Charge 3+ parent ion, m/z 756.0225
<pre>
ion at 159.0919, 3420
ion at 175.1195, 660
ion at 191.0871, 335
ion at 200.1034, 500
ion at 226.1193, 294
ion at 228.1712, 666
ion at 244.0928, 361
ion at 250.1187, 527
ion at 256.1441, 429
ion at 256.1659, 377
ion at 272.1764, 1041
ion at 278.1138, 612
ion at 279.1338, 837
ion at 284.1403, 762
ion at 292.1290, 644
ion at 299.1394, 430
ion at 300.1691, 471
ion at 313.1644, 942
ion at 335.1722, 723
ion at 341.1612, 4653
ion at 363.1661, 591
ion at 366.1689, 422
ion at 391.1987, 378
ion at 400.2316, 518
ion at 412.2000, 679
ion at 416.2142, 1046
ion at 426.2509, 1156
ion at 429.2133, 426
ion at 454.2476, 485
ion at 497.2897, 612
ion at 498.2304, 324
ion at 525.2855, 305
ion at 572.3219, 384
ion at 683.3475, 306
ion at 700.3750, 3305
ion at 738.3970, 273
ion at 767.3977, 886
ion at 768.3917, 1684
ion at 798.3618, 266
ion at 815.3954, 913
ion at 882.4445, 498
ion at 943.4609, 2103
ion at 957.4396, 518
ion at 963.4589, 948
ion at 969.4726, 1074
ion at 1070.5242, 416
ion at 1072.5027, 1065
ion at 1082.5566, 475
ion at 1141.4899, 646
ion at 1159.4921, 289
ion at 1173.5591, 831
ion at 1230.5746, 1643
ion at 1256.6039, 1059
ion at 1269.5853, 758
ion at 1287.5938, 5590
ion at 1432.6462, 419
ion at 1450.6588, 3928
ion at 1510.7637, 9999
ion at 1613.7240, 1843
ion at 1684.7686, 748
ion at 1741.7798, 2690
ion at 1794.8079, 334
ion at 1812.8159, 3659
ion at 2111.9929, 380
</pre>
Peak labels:
- y4, 416.2142
- y5, 572.3219
- y6, 700.3750
- y7, 815.3954
- y9, 943.4609
- y10, 1072.5027
- y11, 1173.5591
- y12, 1230.5746
- y13, 1287.5938
- y14, 1450.6588
- y15, 1613.7240
- y16, 1684.7686
- y17, 1741.7798
- y18, 1812.8159
- y19(2+), 963.4589
- y20, 2111.9929
- b3, 341.1612
- b4, 454.2476
- b5, 525.2855
- y6-NH3, 683.3475
- y13-H2O, 1269.5853
- y14-H2O, 1432.6462
- y18-H2O, 1794.8079
- a3, 313.1644
- a4, 426.2509
- a5, 497.2897
- AGA internal, 200.1034
- DQ internal, 244.0928
- PW-CO internal, 256.1441
- WI-CO internal, 272.1764
- YGG internal, 278.1138
- PW internal, 284.1403
- GAY internal, 292.1290
- WI internal, 300.1691
- AGAY internal, 363.1661
- imm W, 159.0919
Proposed sequence: GPWIAGAYYGGTEGADQRPGDK 99%
Modified residues: none; Error: +0.3 ppm; Share of listed intensity explained: 66%; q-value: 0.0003; Observed mass: 2265.046 Da; Stretches of unproven order: G1-P2, G14-A15, P19-K22

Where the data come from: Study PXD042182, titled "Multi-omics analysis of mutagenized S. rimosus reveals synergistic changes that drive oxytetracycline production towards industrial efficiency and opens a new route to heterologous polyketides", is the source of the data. The biological source of the sample is Streptomyces rimosus subsp. rimosus. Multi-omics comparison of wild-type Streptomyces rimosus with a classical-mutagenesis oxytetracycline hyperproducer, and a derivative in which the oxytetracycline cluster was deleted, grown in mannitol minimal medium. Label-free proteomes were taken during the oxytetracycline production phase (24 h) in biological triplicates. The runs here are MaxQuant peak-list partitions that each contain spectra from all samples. The sample: material: cells. Digest: trypsin. Spectra were acquired on Q Exactive HF. Note that fragments of known charge are reported as if singly charged.